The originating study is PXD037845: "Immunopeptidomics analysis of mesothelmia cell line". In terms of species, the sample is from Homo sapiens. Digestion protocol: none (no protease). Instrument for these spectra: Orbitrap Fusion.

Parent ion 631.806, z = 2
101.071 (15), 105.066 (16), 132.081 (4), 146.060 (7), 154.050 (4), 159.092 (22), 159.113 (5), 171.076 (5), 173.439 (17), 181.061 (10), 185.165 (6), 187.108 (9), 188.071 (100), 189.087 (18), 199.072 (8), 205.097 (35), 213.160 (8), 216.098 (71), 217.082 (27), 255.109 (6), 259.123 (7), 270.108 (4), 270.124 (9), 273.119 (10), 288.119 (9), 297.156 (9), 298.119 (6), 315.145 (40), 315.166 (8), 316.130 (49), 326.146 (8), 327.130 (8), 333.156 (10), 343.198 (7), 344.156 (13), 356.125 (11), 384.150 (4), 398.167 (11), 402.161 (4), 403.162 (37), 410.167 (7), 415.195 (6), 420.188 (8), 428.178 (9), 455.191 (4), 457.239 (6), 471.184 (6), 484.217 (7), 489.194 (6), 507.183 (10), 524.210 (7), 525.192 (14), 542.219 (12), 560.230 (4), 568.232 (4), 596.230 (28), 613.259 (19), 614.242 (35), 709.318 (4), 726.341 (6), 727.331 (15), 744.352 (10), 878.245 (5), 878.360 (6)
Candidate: SEANSAAIVSQW (secure)
Mods: none | Elemental formula: C54H83N15O20 | Observed mass: 1261.597 Da
Interpreted peaks:
imm(Q)	101.071
imm(W)	159.092
a2	189.087
b2-H2O	199.072
y1	205.097
b2	217.082
internal ANS-H2O	255.109
b3-H2O	270.108
internal ANS	273.119
b3	288.119
internal VSQ-H2O	297.156
y2-H2O	315.145
internal VSQ	315.166
y2-NH3	316.130
y2	333.156
internal SAAI	343.198
internal ANSA	344.156
b4-H2O	384.150
b4	402.161
y3-NH3	403.162
y3	420.188
b5-H2O	471.184
b5	489.194
b6-H2O	542.219
b6	560.230
b7-H2O	613.259
b7-NH3	614.242
b8-H2O	726.341
b8-NH3	727.331
b8	744.352